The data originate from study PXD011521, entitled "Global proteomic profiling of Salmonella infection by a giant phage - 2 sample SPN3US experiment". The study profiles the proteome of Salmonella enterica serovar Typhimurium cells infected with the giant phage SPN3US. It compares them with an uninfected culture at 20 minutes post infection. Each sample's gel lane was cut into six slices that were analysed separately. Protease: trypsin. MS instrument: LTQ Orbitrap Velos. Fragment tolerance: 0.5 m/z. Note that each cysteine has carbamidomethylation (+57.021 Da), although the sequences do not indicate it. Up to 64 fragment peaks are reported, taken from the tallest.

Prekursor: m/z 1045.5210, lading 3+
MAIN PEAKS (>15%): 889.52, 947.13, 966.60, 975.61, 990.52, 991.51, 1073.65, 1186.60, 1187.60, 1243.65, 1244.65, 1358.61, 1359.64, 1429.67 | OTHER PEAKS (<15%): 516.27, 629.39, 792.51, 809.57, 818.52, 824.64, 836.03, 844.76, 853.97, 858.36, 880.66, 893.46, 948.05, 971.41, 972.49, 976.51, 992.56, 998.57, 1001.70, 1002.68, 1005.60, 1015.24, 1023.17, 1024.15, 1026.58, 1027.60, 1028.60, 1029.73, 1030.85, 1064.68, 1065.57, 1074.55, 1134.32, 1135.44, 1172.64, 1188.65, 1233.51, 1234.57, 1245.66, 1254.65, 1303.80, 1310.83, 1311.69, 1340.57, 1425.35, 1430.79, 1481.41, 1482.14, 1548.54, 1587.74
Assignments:
b16-18^2	809.57
b16^2	818.52
b17^2	853.97
b9	858.36
b18-18^2	880.66
b18^2	889.52
b19^2	947.13
b20-18^2	966.60
b10	971.41
b20^2	975.61
b21^2	1024.15
b22-18^2	1064.68
b22^2 or y20-18^2	1073.65
b11	1134.32
b11 13C	1135.44
b24^2	1172.64
b12	1233.51
b12 13C	1234.57
b26^2	1310.83
y12-17	1340.57
b27-18^2	1358.61
b15	1548.54
Best match: ESGAHYGGVLYVDSLSAADGPVPTYLNLLR 90%
Calculated mass: 3133.5720 Da
Precursor error: -9.8 ppm